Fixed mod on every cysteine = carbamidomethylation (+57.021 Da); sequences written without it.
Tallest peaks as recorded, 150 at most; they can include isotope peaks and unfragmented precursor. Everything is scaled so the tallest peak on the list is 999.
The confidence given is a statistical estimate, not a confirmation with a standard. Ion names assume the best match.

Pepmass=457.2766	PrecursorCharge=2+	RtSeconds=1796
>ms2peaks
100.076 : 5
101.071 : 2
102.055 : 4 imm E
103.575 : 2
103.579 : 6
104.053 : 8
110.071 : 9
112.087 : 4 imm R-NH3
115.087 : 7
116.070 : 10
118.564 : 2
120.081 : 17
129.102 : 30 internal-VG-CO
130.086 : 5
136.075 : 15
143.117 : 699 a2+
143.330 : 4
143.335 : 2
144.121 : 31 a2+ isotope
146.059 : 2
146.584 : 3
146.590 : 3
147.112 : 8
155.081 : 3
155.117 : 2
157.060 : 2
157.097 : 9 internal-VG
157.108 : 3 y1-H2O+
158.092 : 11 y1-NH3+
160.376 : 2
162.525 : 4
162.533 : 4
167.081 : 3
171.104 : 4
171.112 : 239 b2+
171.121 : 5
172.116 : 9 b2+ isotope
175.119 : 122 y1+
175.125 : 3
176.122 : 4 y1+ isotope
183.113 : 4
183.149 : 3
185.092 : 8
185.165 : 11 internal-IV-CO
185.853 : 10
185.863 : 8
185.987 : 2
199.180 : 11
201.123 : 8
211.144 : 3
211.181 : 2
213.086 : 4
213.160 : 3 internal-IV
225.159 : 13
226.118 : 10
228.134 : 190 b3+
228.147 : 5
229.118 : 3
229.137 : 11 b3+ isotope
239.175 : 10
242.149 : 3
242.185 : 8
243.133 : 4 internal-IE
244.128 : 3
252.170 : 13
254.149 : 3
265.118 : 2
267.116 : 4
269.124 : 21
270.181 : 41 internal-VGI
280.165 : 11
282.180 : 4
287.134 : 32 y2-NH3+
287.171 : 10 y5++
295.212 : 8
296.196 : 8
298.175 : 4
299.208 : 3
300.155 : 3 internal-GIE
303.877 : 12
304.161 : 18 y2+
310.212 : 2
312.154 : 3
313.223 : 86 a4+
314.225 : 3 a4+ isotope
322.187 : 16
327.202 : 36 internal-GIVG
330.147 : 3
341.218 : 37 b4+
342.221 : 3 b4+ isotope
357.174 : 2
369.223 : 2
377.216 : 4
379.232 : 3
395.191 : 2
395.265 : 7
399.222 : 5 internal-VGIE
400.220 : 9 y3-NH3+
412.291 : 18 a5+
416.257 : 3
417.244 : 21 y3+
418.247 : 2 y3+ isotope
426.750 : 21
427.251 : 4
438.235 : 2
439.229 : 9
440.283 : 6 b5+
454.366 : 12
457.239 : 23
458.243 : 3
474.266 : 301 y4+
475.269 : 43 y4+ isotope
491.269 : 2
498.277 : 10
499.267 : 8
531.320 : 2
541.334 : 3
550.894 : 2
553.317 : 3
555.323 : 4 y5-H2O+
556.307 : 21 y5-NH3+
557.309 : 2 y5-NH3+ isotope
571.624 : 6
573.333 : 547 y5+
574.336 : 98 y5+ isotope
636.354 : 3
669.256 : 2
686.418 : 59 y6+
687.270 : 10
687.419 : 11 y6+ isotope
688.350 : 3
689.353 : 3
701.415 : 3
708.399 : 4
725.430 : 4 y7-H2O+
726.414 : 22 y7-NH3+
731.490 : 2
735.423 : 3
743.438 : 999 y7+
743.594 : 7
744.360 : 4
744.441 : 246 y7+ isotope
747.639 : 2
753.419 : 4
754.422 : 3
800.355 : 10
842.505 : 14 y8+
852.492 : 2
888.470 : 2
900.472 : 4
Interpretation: AVGIVGIER
Posterior probability: 0.99
Could also be: none
Explained intensity: 88%; Bond coverage: 8 of 8; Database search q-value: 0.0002; Taxon: Homo sapiens; Measured neutral mass: 912.539 Da

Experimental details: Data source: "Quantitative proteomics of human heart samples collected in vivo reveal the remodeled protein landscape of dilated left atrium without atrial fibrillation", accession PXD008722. This sample is of Homo sapiens origin. Sample conditions: material: right atrium biopsy; clinical group: mitral valve regurgitation; fraction: 11. For digestion, trypsin was used. The measurements used Q Exactive as the mass spectrometer and HCD for fragmentation.